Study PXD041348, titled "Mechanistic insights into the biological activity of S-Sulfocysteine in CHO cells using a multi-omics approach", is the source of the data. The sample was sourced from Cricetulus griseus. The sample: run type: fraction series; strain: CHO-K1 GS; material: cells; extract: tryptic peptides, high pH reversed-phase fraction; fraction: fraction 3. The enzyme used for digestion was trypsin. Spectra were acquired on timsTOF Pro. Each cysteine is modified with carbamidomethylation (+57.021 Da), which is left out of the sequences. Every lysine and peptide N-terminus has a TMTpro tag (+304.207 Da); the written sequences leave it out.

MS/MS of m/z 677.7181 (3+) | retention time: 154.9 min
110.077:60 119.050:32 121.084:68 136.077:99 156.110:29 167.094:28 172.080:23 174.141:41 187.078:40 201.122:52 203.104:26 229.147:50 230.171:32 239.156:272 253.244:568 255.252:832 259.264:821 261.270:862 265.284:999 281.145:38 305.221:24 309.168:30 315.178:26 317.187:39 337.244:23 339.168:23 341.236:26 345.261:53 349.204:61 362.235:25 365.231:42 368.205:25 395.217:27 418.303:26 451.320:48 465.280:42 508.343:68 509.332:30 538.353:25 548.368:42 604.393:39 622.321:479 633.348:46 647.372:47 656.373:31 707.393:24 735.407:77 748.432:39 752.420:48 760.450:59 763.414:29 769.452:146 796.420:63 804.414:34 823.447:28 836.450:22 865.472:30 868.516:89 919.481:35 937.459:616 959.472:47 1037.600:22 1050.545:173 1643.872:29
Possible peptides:
1. GMELSDLIVFNGK [99%]
Mods: only the fixed ones | Chemical formula: C79[13C]14H153N17[15N]4O26S | Calculated monoisotopic mass: 2030.1367 Da | Precursor error: -2.1 ppm | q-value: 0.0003 | Source protein: Calcium activated nucleotidase 1 (Cant1, A0A8C2MGA9) | Position in protein: 163-175 | Protein's organism: Cricetulus griseus | Observed mass: 2030.132 Da | Order taken from the database: M2-E3, S5-D6, F10-N11
Interpreted peaks:
* 362.24 = b1
* 451.32 = y1
* 465.28 = a2
* 508.34 = y2
* 622.32 = b3
* 735.41 = b4
* 752.42 = y4-17
* 769.45 = y4
* 804.41 = b5-18
* 868.52 = y5
* 937.46 = b6
* 1050.55 = b7